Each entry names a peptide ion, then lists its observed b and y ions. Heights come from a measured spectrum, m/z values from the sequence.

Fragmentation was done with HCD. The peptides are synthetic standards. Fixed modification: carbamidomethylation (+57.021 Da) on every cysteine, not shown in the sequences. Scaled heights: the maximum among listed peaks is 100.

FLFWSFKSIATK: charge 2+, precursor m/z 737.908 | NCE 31
261.1598 ... 100 <b2>
607.8320 ... 92 <y10 2+>
881.5091 ... 81 <y8>
1067.5884 ... 63 <y9>
1214.6569 ... 58 <y10>
534.2979 ... 36 <y9 2+>
408.2282 ... 32 <b3>
794.4771 ... 30 <y7>
147.1128 ... 24 <y1>
519.3137 ... 24 <y5>
664.3741 ... 21 <y11 2+>
248.1605 ... 19 <y2>
647.4086 ... 15 <y6>
319.1976 ... 14 <y3>
594.3075 ... 8 <b4>
681.3395 ... 7 <b5>
1156.6190 ... 5 <b9>
1327.7408 ... 4 <y11>

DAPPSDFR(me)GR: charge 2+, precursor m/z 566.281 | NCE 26
508.7672 ... 100 <y9 2+>
473.2487 ... 35 <y8 2+>
549.3256 ... 7 <y4>
848.4373 ... 3 <y7>
424.7223 ... 2 <y7 2+>
583.2358 ... 2 <b6>
187.0713 ... 1 <b2>

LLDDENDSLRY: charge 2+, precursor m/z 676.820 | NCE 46
538.2984 ... 100 <y4>
896.4108 ... 31 <y7>
767.3682 ... 25 <y6>
338.1823 ... 22 <y2>
1011.4378 ... 20 <y8>
1126.4647 ... 20 <y9>
451.2664 ... 14 <y3>
653.3253 ... 14 <y5>
227.1754 ... 12 <b2>
182.0812 ... 10 <y1>
1239.5488 ... 4 <y10>

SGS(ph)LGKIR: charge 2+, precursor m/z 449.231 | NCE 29
473.3195 ... 100 <y4>
586.4035 ... 69 <y5>
288.2030 ... 20 <y2>
175.1190 ... 19 <y1>
293.7054 ... 15 <y5 2+>
416.2980 ... 15 <y3>
145.0608 ... 11 <b2>
312.0591 ... 9 <b3>
377.2046 ... 3 <y6 2+>
237.1634 ... 2 <y4 2+>
405.7153 ... 1 <y7 2+>
753.4019 ... 1 <y6>

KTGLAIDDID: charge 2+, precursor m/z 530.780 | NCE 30
814.4305 ... 100 <b8>
134.0448 ... 23 <y1>
584.3766 ... 17 <b6>
471.2926 ... 13 <b5>
927.5146 ... 13 <b9>
247.1288 ... 8 <y2>
699.4036 ... 8 <b7>
400.2554 ... 6 <b4>
407.7189 ... 5 <b8 2+>
350.2054 ... 2 <b7 2+>
230.1499 ... 1 <b2>

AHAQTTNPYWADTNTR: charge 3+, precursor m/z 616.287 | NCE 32
863.4006 ... 100 <y7>
724.3373 ... 72 <b7>
677.3213 ... 65 <y6>
491.2572 ... 31 <y4>
606.2842 ... 28 <y5>
984.4534 ... 17 <b9>
209.1033 ... 9 <b2>
1026.4640 ... 9 <y8>
408.1990 ... 7 <b4>
1123.5167 ... 7 <y9>
280.1404 ... 6 <b3>
411.1987 ... 6 <b8 2+>
509.2467 ... 6 <b5>
610.2944 ... 6 <b6>
362.6723 ... 5 <b7 2+>
562.2620 ... 5 <y9 2+>
175.1190 ... 2 <y1>
276.1666 ... 2 <y2>
390.2096 ... 2 <y3>
432.2039 ... 2 <y7 2+>
585.7700 ... 2 <b10 2+>
821.3900 ... 2 <b8>

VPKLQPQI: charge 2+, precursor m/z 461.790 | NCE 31
357.2133 ... 100 <y3>
566.3661 ... 64 <b5>
823.5036 ... 57 <y7>
412.2554 ... 36 <y7 2+>
132.1019 ... 29 <y1>
726.4509 ... 21 <y6>
197.1284 ... 18 <b2>
438.3075 ... 18 <b4>
332.2130 ... 17 <b6 2+>
791.4774 ... 17 <b7>
260.1605 ... 16 <y2>
325.2234 ... 13 <b3>
396.2423 ... 11 <b7 2+>
663.4188 ... 8 <b6>
485.2718 ... 4 <y4>
283.6867 ... 2 <b5 2+>
598.3559 ... 2 <y5>

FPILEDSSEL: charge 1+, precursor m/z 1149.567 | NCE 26
1018.4728 ... 100 <b9>
715.3661 ... 87 <b6>
600.3392 ... 68 <b5>
792.3622 ... 44 <y7>
471.2966 ... 40 <b4>
802.3981 ... 40 <b7>
358.2125 ... 32 <b3>
889.4302 ... 29 <b8>
1002.4990 ... 23 <y9>
245.1284 ... 14 <b2>
679.2781 ... 14 <y6>
905.4462 ... 6 <y8>
435.2086 ... 2 <y4>

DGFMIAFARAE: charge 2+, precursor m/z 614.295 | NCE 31
664.3413 ... 100 <y6>
320.1241 ... 76 <b3>
777.4254 ... 53 <y7>
593.3042 ... 37 <y5>
908.4658 ... 28 <y8>
451.1646 ... 19 <b4>
446.2358 ... 16 <y4>
375.1987 ... 5 <y3>
564.2487 ... 3 <b5>
148.0604 ... 2 <y1>
173.0557 ... 2 <b2>
219.0975 ... 2 <y2>
635.2858 ... 2 <b6>
1009.4924 ... 2 <b9>

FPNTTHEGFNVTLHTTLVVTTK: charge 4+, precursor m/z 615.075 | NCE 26
771.0621 ... 100 <b21 3+>
770.7411 ... 73 <y21 3+>
738.3902 ... 43 <y20 3+>
862.5244 ... 17 <y8>
815.9618 ... 16 <y15 2+>
761.4767 ... 12 <y7>
414.1878 ... 11 <b7 2+>
500.2953 ... 11 <y9 2+>
607.3611 ... 10 <y11 2+>
245.1284 ... 9 <b2>
532.5916 ... 9 <b14 3+>
700.3759 ... 8 <y19 3+>
880.4831 ... 8 <y16 2+>
349.6665 ... 7 <b6 2+>
566.2741 ... 6 <b15 3+>
713.9169 ... 6 <y13 2+>
999.5833 ... 6 <y9>
147.1128 ... 5 <y1>
349.2082 ... 5 <y3>
442.6985 ... 5 <b8 2+>
547.3450 ... 5 <y5>
573.2542 ... 5 <b10 2+>
656.8954 ... 5 <y12 2+>
660.4291 ... 5 <y6>
248.1605 ... 4 <y2>
448.2766 ... 4 <y4>
666.6934 ... 4 <y18 3+>
673.3122 ... 4 <b12 2+>
698.3256 ... 4 <b6>
787.4510 ... 4 <y14 2+>
622.7884 ... 3 <b11 2+>
949.0125 ... 3 <y17 2+>
955.9734 ... 3 <b17 2+>
1005.5076 ... 3 <b18 2+>
516.2327 ... 2 <b9 2+>
556.8373 ... 2 <y10 2+>
561.2667 ... 2 <b5>
587.3245 ... 2 <y16 3+>
599.9567 ... 2 <b16 3+>
633.0108 ... 2 <y17 3+>
899.4314 ... 2 <b16 2+>
460.2191 ... 1 <b4>
670.6742 ... 1 <b18 3+>
1055.0419 ... 1 <b19 2+>
1112.6674 ... 1 <y10>
1213.7151 ... 1 <y11>

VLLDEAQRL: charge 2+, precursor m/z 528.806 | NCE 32
844.4523 ... 100 <y7>
731.3682 ... 64 <y6>
213.1598 ... 37 <b2>
616.3413 ... 30 <y5>
487.2987 ... 14 <y4>
957.5364 ... 14 <y8>
416.2616 ... 5 <y3>
288.2030 ... 3 <y2>
326.2438 ... 2 <b3>
422.7298 ... 2 <y7 2+>

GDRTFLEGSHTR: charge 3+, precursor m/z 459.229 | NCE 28
557.2791 ... 100 <y5>
577.2729 ... 71 <b5>
686.3217 ... 63 <y6>
690.3569 ... 53 <b6>
279.1432 ... 43 <y5 2+>
413.2256 ... 24 <y3>
819.3995 ... 22 <b7>
500.2576 ... 20 <y4>
207.1164 ... 18 <y3 2+>
276.1666 ... 17 <y2>
250.6324 ... 12 <y4 2+>
343.6645 ... 12 <y6 2+>
876.4210 ... 9 <b8>
430.2045 ... 8 <b4>
400.2065 ... 7 <y7 2+>
799.4057 ... 7 <y7>
175.1190 ... 6 <y1>
289.1401 ... 6 <b5 2+>
345.6821 ... 6 <b6 2+>
963.4531 ... 6 <b9>
410.2034 ... 4 <b7 2+>
329.1568 ... 3 <b3>
524.2645 ... 3 <y9 2+>
550.7596 ... 2 <b10 2+>
601.2834 ... 2 <b11 2+>
602.3151 ... 2 <y10 2+>
473.7407 ... 1 <y8 2+>

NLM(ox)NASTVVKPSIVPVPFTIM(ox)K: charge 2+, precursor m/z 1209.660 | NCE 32
752.4011 ... 100 <y6>
948.5223 ... 57 <y8>
1344.7595 ... 53 <y12>
294.1482 ... 50 <y2>
560.2497 ... 43 <b5>
375.1697 ... 24 <b3>
508.2799 ... 24 <y4>
1472.8545 ... 21 <y13>
946.4662 ... 18 <b9>
1470.7985 ... 17 <b14>
407.2323 ... 16 <y3>
847.3978 ... 16 <b8>
1666.9197 ... 16 <b16>
1571.9230 ... 13 <y14>
228.1343 ... 10 <b2>
489.2126 ... 10 <b4>
1047.5907 ... 10 <y9>
647.2817 ... 9 <b6>
965.5577 ... 7 <y18 2+>
1371.7301 ... 5 <b13>
147.1128 ... 4 <y1>
851.4695 ... 4 <y7>
1022.5792 ... 4 <y19 2+>
1074.5612 ... 4 <b10>
1859.0710 ... 4 <y17>
1160.6748 ... 3 <y10>
1247.7068 ... 3 <y11>